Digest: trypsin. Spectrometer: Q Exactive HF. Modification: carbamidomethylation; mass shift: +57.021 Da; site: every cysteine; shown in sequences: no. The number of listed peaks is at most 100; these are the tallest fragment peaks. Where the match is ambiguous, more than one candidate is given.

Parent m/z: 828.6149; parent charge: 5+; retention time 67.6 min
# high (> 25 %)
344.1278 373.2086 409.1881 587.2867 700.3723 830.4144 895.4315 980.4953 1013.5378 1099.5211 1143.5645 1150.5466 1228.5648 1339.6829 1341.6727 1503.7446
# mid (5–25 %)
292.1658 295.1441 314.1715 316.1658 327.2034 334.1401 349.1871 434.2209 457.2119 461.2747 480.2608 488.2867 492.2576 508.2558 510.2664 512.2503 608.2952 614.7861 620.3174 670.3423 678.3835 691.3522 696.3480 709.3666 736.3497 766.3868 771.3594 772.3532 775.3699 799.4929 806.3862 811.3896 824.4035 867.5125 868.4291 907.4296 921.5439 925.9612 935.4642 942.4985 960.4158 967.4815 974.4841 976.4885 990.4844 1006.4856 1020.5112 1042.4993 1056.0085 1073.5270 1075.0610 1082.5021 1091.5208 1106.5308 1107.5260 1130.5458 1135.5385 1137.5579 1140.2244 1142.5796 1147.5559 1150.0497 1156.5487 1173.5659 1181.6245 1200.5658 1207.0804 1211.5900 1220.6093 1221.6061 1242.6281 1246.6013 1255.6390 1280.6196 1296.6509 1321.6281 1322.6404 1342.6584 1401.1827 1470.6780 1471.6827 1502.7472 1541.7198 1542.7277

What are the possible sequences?
FFNVLTTNTDGKIEFISTMEGYKYPVYGVQWHPEK (99%)

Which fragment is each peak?
b2	295.1441
internal-NVL	327.2034
internal-GYK	349.1871
y3	373.2086
b3	409.1881
a4	480.2608
internal-KYPV	488.2867
y4-H2O	492.2576
b4	508.2558
y4	510.2664
internal-GYKY	512.2503
y11++	670.3423
y5	696.3480
y6-H2O	806.3862
y6	824.4035
y15++	925.9612
y8	980.4953
y16++	990.4844
b9-H2O	1020.5112
y17++	1056.0085
y18++	1106.5308
b10-H2O	1135.5385
y9	1143.5645
y19++	1150.0497
y19++ iso1	1150.5466
b21++	1173.5659
y10	1242.6281
b22-NH3++	1246.6013
b12-NH3	1321.6281
y11-NH3	1322.6404
y11	1339.6829
y23++	1401.1827
y12	1502.7472
y12 iso1	1503.7446
y26-NH3++	1542.7277
Probably co-isolated: IREYFGEFGEIEAIELPMDPK (3+), giving y5 587.2867, y6 700.3723, b5 709.3666, b6 766.3868, b7 895.4315, y8 942.4985, y9 1013.5378, b8 1042.4993, b9 1099.5211, y10 1142.5796, b10 1228.5648, b13 1541.7198